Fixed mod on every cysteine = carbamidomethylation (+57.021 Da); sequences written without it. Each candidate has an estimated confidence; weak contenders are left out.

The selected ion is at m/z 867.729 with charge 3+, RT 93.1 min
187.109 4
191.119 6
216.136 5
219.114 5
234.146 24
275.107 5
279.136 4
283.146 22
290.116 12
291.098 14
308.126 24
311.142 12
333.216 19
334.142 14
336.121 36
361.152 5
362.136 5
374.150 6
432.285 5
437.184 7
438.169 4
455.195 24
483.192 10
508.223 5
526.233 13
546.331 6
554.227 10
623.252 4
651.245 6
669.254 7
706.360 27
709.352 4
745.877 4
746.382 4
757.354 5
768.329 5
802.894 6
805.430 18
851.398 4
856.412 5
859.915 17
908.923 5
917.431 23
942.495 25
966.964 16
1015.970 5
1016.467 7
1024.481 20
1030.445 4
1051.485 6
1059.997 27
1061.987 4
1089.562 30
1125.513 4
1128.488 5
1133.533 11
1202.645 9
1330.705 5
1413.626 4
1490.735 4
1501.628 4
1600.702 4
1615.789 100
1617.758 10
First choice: N[Deamidated]GYFADVDNNCQIFHVCNVVSK
Probability: 98%
Modifications: deamidation on N1
Chemical formula: C112H165N31O37S2
Share of listed intensity explained: 71%
Bonds covered: 18 of 21
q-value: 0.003
Source protein: Cuticular protein, putative (IscW_ISCW006422, B7PLC7)
Location: 83-104
Species: Ixodes scapularis
Observed mass: 2600.165 Da
Fragment ions:
234.15 y2
333.22 y3
432.29 y4
546.33 y5
706.36 y6
805.43 y7
942.50 y8
1089.56 y9
1202.65 y10
1330.71 y11
1490.74 y12
745.88 y12^2
802.89 y13^2
859.92 y14^2
917.43 y15^2
966.96 y16^2
1024.48 y17^2
1060.00 y18^2
1133.53 y19^2
336.12 b3
483.19 b4
554.23 b5
669.25 b6
768.33 b7
216.14 y2-H2O
851.40 y14-NH3^2
908.92 y15-NH3^2
1015.97 y17-NH3^2
1051.49 y18-NH3^2
651.25 b6-H2O
308.13 a3
455.20 a4
526.23 a5
187.11 VS internal
191.12 FA-CO internal
219.11 FA internal
283.15 YF-CO internal
311.14 YF internal
334.14 FAD internal
374.15 VCN internal
746.38 y12^2 iso1
1016.47 y17-NH3^2 iso1

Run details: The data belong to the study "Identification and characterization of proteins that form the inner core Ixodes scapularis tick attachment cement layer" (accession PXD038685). The study's record names Ixodes scapularis and Oryctolagus cuniculus. The study identifies proteins forming the inner core layer of Ixodes scapularis attachment cement, aiming to find targets whose disruption would prevent tick feeding. Cement was isolated by laser-capture microdissection from cryosections of rabbit skin biopsies at sites where adult female ticks had been attached for 6 h or 24 h, and proteins were identified by LC-MS/MS, with unfed tick mouthparts used for comparison. Laser-captured cement from skin cryosections extracted in urea buffer, reduced (TCEP), alkylated (iodoacetamide), trypsin-digested in solution; nanoflow reversed-phase C18 LC-MS/MS on Easy NanoLC II with Q Exactive, searched against tick and rabbit proteins. Conditions of this sample: extract: urea protein extract, trypsin digest. Digestion of the proteins employed trypsin. Instrument = Q Exactive HF.